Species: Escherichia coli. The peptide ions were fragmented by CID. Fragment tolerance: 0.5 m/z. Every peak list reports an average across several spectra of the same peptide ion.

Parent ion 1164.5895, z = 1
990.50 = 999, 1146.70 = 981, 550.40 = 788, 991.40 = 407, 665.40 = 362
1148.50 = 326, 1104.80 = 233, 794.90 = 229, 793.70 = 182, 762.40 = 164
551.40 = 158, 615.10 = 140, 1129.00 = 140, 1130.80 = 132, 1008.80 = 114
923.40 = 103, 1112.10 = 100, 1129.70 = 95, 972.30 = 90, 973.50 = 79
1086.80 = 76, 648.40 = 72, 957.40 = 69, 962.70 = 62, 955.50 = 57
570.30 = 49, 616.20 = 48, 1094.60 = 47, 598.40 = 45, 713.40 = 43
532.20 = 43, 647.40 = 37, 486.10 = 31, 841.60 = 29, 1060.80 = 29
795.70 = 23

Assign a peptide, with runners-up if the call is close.
IKEEDFIDR
Chance of being right: 99%
Lower-ranked matches: none found

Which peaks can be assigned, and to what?
  990.50 b8
  1146.70 prec-18
  550.40 y4
  991.40 b8 isotope
  665.40 y5
  762.40 b6
  551.40 y4 isotope
  923.40 y7

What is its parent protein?
DNA gyrase subunit A (gyrA, P0AES4), residues 572 to 580.

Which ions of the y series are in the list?
y4, y5 and y7.

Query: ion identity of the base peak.
The signal at m/z 990.50 is annotated b8: the first 8 residues (IKEEDFID), charge 1+.